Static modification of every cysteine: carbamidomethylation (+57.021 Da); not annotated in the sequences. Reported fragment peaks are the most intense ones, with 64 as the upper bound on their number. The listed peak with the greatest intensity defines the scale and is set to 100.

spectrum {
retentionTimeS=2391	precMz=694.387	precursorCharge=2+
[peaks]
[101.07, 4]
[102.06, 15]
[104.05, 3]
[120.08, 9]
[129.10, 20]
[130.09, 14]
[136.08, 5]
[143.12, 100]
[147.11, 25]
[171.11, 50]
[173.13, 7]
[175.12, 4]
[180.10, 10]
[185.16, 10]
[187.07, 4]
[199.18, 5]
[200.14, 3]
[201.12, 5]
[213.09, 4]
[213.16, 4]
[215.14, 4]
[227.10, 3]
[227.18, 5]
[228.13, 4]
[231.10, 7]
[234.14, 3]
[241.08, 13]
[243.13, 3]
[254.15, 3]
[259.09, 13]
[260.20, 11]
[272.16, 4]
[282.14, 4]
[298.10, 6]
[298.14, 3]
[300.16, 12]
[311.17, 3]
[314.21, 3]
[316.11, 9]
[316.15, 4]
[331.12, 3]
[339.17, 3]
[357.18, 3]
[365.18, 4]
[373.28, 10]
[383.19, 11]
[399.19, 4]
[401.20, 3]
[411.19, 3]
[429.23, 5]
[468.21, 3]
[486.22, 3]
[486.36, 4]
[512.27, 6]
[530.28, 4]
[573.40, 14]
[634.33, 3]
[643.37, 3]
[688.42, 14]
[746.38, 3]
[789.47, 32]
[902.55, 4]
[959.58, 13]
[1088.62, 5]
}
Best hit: GIEEGITN[Deamidated]SILIK
Certainty: high, 99%
Modifications: deamidation on N8
Matched intensity: 80%
Bonds covered: 11 of 12
Organism: Aliivibrio salmonicida
Observed mass: 1386.759 Da
Residues whose order the peaks leave open: G1-I2
Ions assigned:
147.11 → y1
260.20 → y2
373.28 → y3
486.36 → y4
573.40 → y5
688.42 → y6
789.47 → y7
902.55 → y8
959.58 → y9
1088.62 → y10
171.11 → b2
300.16 → b3
486.22 → b5
129.10 → y1-18
130.09 → y1-17
282.14 → b3-18
411.19 → b4-18
468.21 → b5-18
143.12 → a2
272.16 → a3
173.13 → internal SI-28
187.07 → internal EG
199.18 → internal IL-28
201.12 → internal SI
215.14 → internal IT
227.18 → internal IL
231.10 → internal EE-28
241.08 → internal EE-18
243.13 → internal IE
259.09 → internal EE
298.10 → internal EEG-18
298.14 → internal N[Deamidated]SI-18
314.21 → internal SIL
316.11 → internal EEG
316.15 → internal N[Deamidated]SI
401.20 → internal EGIT
429.23 → internal N[Deamidated]SIL
102.06 → Imm-E

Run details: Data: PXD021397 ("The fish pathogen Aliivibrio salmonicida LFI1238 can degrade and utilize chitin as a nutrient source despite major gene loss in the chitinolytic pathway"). The sample analysed here came from Aliivibrio salmonicida LFI1238. Sample conditions: strain: LFI1238; medium: minimal medium with 1% beta-chitin as sole carbon source; time: mid-exponential phase. The protease here was trypsin. Run on Q Exactive, fragmented with HCD.